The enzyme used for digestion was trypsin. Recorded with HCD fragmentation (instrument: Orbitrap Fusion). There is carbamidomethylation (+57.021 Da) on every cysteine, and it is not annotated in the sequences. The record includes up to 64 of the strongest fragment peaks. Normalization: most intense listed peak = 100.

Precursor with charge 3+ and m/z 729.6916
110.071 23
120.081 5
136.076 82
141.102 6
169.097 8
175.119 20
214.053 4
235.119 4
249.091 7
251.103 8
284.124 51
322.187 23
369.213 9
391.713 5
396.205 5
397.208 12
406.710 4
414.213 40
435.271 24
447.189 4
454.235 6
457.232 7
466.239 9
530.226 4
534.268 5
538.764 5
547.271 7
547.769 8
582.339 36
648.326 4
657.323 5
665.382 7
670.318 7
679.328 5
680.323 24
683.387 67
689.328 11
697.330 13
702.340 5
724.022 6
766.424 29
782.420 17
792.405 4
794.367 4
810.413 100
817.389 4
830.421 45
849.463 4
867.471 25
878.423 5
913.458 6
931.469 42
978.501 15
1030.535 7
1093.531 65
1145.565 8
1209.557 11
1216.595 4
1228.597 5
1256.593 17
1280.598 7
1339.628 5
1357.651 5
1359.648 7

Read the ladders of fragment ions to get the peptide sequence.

Taking the precursor at m/z 729.6916 with its charge of 3+, we get a neutral mass of 2186.053 Da.

y-ion ladder, read starting at the C-terminus, from H2O plus a proton (19.018):
y1 175.119: +156.101 = R
y2 322.187: +147.068 = F
y3 435.271: +113.084 = L/I
y4 582.339: +147.068 = F
y5 683.387: +101.048 = T
y6 830.421: +147.034 = M(+15.99)
y7 931.469: +101.048 = T
y9 1209.557: +278.088 = perhaps D + Y, or M + M(+15.99) (order unknown)
y10 1280.598: +71.041 = A
From the last y ion to the whole peptide (MH+): 906.46 = a gap, left open

Reading from the N-terminal end, the b series starts at a proton (1.007):
b(n) 414.213: +413.206 = a gap, left open
b(n) 697.330: +283.117 = perhaps P + W (order unknown)
b(n) 810.413: +113.083 = L/I
b(n) 978.501: +168.088 = perhaps A + P (order unknown)
b(n) 1093.531: +115.030 = D
b(n) 1256.593: +163.062 = Y
b(n) 1357.651: +101.058 = T

The complement of y 1280.598 lies 97.06 from b 810.413: P

So far the sequence reads <413.206><283.117>LPADYTM[+15.9949]TFLFR, with masses in place of the unread parts. Read L as L or I.

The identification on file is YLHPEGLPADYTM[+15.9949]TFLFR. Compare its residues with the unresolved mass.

Gap 413.206 -> YLH (413.206)
Gap 283.117 -> PEG (283.117)
Total: 2186.051 Da calculated, 2186.053 Da from the precursor.

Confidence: 99%
Matched peaks:
mz,ion
110.071,imm(H)
120.081,imm(F)
136.076,imm(Y)
141.102,int. PA-CO
169.097,int. PA
175.119,y1
235.119,int. HP
249.091,int. TM[+15.9949]
284.124,int. PEG
322.187,y2
396.205,b3-H2O
397.208,int. PEGL
406.710,y6-H2O 2+
414.213,b3
435.271,y3
447.189,int. PADY
454.235,b8 2+
457.232,y7-H2O 2+
466.239,y7 2+
538.764,y8-H2O 2+
547.271,b10 2+
547.769,y8 2+
582.339,y4
665.382,y5-H2O
670.318,b12-H2O 2+
679.328,b12 2+
680.323,y11-H2O 2+
683.387,y5
689.328,y11 2+
697.330,b6
724.022,precursor-NH3 3+
766.424,y6-CH4SO
782.420,a7
792.405,b7-H2O
794.367,b14-H2O 2+
810.413,b7
830.421,y6
867.471,y7-CH4SO
878.423,y15-H2O 2+
913.458,y7-H2O
931.469,y7
978.501,b9
1030.535,y8-CH4SO
1093.531,b10
1145.565,y9-CH4SO
1209.557,y9
1216.595,y10-CH4SO
1228.597,a11
1256.593,b11
1280.598,y10
1339.628,b12-H2O
1357.651,b12
1359.648,y11-H2O